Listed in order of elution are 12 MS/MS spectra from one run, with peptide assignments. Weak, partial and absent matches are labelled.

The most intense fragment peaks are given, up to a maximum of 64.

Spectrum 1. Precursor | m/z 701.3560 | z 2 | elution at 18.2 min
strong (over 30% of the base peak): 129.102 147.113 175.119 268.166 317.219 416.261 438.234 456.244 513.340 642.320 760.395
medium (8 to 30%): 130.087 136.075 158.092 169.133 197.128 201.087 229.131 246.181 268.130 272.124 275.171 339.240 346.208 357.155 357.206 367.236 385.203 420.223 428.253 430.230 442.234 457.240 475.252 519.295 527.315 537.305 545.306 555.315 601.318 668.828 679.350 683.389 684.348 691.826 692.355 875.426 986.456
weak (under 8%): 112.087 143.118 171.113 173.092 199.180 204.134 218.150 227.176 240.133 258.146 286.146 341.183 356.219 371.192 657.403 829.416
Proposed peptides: unassigned

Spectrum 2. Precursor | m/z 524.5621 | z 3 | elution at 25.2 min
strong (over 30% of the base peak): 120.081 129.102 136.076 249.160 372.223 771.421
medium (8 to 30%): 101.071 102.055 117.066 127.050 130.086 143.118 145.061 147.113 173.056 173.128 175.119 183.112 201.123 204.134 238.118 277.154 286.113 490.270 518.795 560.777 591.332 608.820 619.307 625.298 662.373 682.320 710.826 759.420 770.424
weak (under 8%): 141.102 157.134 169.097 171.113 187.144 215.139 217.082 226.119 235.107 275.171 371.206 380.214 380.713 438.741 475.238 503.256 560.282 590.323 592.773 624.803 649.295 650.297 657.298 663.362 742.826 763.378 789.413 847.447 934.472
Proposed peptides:
- SGNEDEFRN[+0.9840]M[+15.9949]VTR (0.50)
Fragment matches:
mz,ion
175.119,y1
592.773,y9^2
657.298,y10^2
742.826,y12^2
145.061,b2
560.777,y9-CH4SO^2
625.298,y10-CH4SO^2
710.826,y12-CH4SO^2
127.050,b2-H2O
117.066,a2
102.055,imm E
120.081,imm F

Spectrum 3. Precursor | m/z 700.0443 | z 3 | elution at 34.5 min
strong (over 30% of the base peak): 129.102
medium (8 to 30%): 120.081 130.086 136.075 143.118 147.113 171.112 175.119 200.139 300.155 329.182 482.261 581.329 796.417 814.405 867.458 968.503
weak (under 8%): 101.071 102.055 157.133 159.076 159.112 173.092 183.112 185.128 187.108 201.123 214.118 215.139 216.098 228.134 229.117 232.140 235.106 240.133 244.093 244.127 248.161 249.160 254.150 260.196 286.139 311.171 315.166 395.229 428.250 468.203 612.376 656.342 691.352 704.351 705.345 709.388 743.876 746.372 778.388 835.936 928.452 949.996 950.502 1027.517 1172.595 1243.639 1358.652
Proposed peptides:
- TQVVAGTNYYIKVRAGDNK via the M+1 peak (0.50)
- TQVVAGTNYYIKVRAGDN[+0.9840]K (0.05)
Fragment matches for the first candidate:
mz,ion
147.113,y1
329.182,b3
428.250,b4
129.102,y1-H2O
130.086,y1-NH3
244.127,y2-NH3
311.171,b3-H2O
482.261,b5-NH3
101.071,imm Q
136.075,imm Y

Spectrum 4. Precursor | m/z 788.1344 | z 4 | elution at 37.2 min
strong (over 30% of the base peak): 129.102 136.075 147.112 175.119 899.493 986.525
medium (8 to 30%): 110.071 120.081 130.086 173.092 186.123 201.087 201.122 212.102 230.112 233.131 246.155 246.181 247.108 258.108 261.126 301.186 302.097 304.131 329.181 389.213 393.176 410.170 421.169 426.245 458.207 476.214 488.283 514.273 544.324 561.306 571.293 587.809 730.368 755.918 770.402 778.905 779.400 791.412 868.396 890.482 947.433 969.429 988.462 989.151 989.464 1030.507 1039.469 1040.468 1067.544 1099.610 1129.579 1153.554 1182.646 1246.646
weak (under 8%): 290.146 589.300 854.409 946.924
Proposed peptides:
- GKWERPFEVKDTEEEDFHVDQ[+0.9840]VTTVK (0.85)
Fragment matches:
mz,ion
147.112,y1
246.181,y2
791.412,y7
890.482,y8
514.273,y9^2
587.809,y10^2
946.924,y16^2
186.123,b2
329.181,b5^2
1030.507,b8
1129.579,b9
988.462,b16^2
868.396,b21^3
129.102,y1-H2O
130.086,y1-NH3
110.071,imm H
120.081,imm F
947.433,y16^2 iso1

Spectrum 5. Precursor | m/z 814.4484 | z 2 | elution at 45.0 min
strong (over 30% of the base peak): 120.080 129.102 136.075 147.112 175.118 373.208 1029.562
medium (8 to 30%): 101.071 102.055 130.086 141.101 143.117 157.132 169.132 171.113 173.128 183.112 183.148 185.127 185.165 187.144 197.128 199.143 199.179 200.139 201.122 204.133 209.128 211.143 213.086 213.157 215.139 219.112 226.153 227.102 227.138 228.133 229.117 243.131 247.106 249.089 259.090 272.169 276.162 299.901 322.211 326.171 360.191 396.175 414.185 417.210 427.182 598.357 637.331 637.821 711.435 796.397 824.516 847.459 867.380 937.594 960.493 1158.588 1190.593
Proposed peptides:
- DDITM[+15.9949]VLILPKPEK (0.80)
Fragment matches:
mz,ion
147.112,y1
373.208,y3
598.357,y5
711.435,y6
824.516,y7
937.594,y8
129.102,y1-H2O
130.086,y1-NH3
427.182,b4-H2O
102.055,imm E

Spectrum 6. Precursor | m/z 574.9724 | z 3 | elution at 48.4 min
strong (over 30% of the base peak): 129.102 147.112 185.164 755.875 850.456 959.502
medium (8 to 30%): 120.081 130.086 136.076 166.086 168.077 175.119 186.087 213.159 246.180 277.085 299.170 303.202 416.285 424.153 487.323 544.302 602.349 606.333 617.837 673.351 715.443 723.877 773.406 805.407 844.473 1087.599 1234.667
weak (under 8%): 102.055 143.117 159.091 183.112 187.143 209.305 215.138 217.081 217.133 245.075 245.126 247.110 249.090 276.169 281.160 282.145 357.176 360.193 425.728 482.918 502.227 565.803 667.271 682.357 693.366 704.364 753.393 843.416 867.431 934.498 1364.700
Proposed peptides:
- IVM[+15.9949]Q[+0.9840]KKLEELQ[+0.9840]SMK (0.25)
- IM[+15.9949]VQ[+0.9840]KKLEELQ[+0.9840]SMK (0.20)
Fragment matches for the first candidate:
mz,ion
147.112,y1
1234.667,y10
617.837,y10^2
682.357,y11^2
755.875,y12^2
805.407,y13^2
213.159,b2
360.193,b3
129.102,y1-H2O
130.086,y1-NH3
673.351,y11-H2O^2
723.877,y12-CH4SO^2
773.406,y13-CH4SO^2
606.333,b10-H2O^2
185.164,a2
102.055,imm E

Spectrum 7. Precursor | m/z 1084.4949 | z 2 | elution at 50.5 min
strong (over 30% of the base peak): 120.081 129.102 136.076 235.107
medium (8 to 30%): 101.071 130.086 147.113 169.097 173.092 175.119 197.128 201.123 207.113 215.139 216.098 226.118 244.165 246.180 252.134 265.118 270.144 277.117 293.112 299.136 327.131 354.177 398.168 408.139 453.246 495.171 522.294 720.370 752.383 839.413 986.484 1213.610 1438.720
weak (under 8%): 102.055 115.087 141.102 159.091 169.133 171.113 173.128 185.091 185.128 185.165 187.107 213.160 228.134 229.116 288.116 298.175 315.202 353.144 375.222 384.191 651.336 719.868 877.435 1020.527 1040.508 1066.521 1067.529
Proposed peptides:
- AYYEN[+0.9840]SPQQVFSTEFEVK via the M+1 peak (0.90)
Fragment matches:
mz,ion
147.113,y1
246.180,y2
375.222,y3
522.294,y4
651.336,y5
752.383,y6
839.413,y7
986.484,y8
1213.610,y10
1438.720,y12
719.868,y12^2
235.107,b2
398.168,b3
129.102,y1-H2O
130.086,y1-NH3
1067.529,y9-H2O
207.113,a2
185.091,internal-SP
201.123,internal-EV-CO
226.118,internal-PQ
228.134,internal-QV
229.116,internal-EV
265.118,internal-YE-CO
277.117,internal-EF
293.112,internal-YE
299.136,internal-YY-CO
327.131,internal-YY
354.177,internal-PQQ
408.139,internal-YEN[+0.9840]
453.246,internal-PQQV
495.171,internal-YEN[+0.9840]S
101.071,imm Q
102.055,imm E
120.081,imm F
136.076,imm Y
720.370,y12^2 iso1

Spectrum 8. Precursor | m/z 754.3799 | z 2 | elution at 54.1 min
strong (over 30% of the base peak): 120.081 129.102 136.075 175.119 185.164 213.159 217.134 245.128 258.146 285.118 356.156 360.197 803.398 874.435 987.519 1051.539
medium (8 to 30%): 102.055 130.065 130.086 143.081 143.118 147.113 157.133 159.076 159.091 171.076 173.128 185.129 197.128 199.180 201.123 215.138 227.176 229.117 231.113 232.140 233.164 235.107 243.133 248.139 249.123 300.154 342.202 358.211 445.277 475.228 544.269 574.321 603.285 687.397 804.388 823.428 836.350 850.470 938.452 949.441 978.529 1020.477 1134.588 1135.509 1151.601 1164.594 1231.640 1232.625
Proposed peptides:
- Q[+0.9840]FPFLASIQN[+0.9840]QGR (0.85)
- QFPFLASIQN[+0.9840]QGR via the M+1 peak (0.05)
Fragment matches for the first candidate:
mz,ion
175.119,y1
232.140,y2
360.197,y3
475.228,y4
603.285,y5
803.398,y7
874.435,y8
987.519,y9
1134.588,y10
1231.640,y11
356.156,b3-H2O
102.055,a1
249.123,a2
358.211,internal-PFL
120.081,imm F

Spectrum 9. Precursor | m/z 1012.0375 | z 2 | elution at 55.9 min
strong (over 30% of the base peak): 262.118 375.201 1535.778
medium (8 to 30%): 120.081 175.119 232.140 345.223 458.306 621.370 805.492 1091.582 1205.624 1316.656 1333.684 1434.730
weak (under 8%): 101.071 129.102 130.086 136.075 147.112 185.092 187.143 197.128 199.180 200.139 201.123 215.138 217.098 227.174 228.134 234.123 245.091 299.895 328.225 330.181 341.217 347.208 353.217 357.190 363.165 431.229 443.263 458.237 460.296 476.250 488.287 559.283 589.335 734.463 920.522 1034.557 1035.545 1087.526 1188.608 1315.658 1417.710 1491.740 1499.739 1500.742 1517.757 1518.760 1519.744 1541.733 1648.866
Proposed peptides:
- LNFLTSEQALADFAELIK (0.85)
Fragment matches:
mz,ion
147.112,y1
1434.730,y13
1535.778,y14
1648.866,y15
228.134,b2
375.201,b3
488.287,b4
589.335,b5
1188.608,b11
129.102,y1-H2O
130.086,y1-NH3
1417.710,y13-NH3
1517.757,y14-H2O
1518.760,y14-NH3
357.190,b3-H2O
200.139,a2
347.208,a3
476.250,internal-NFLT
101.071,imm Q
120.081,imm F

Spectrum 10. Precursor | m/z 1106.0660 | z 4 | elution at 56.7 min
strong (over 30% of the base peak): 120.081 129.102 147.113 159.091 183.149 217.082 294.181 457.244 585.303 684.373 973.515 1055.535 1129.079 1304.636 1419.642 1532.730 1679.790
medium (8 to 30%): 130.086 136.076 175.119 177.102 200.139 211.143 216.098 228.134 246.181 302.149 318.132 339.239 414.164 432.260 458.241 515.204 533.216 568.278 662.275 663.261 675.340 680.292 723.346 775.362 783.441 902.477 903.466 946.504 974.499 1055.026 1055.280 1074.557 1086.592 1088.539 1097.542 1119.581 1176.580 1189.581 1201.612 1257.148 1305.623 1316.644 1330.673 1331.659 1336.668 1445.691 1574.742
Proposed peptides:
- GFPIKEDFLEQSEQLFGAKPVSLTGKQ[+0.9840]EDDLANINQ[+0.9840]WVK (0.40)
- GFPIKEDFLEQSEQLFGAKPVSLTGKQ[+0.9840]EDDLANIN[+0.9840]QWVK (0.40)
Fragment matches for the first candidate:
mz,ion
147.113,y1
246.181,y2
432.260,y3
675.340,y5
902.477,y7
973.515,y8
1086.592,y9
1201.612,y10
1316.644,y11
1445.691,y12
723.346,y12^2
1574.742,y13
568.278,y14^3
1129.079,y20^2
1257.148,y23^2
1330.673,y24^2
302.149,b3
1176.580,b10
1304.636,b11
129.102,y1-H2O
130.086,y1-NH3
1074.557,b19-NH3^2
177.102,a2
339.239,internal-PIK
120.081,imm F
159.091,imm W

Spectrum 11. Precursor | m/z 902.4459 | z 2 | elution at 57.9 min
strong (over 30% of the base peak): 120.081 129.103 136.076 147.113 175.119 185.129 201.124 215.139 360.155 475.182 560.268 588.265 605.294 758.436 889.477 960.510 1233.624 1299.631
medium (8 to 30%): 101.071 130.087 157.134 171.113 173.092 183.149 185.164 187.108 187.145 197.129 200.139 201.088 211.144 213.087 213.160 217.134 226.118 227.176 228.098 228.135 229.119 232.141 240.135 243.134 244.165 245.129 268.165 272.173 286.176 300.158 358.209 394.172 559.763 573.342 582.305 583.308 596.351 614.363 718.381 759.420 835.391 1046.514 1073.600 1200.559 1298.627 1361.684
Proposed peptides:
- LGN[+0.9840]GVQC[+57.0215]LAMGWGLLGR via the M+1 peak (0.75)
- LGN[+0.9840]GVQ[+0.9840]C[+57.0215]LAMGWGLLGR (0.15)
Fragment matches for the first candidate:
mz,ion
175.119,y1
232.141,y2
758.436,y7
889.477,y8
960.510,y9
1073.600,y10
1233.624,y11
1361.684,y12
171.113,b2
101.071,imm Q

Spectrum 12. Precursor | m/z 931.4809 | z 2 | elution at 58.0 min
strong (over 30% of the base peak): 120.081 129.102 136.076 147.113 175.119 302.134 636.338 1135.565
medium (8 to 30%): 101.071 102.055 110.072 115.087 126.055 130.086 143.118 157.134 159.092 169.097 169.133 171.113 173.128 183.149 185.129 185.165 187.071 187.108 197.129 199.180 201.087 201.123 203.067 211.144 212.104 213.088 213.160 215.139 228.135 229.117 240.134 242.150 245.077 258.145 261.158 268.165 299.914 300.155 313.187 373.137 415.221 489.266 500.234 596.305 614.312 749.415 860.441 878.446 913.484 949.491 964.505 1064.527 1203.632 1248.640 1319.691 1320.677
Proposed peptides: not identified

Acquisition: The origin of the sample is Homo sapiens. Peptides were produced with trypsin as the protease. Note that the instrument was Q Exactive HF.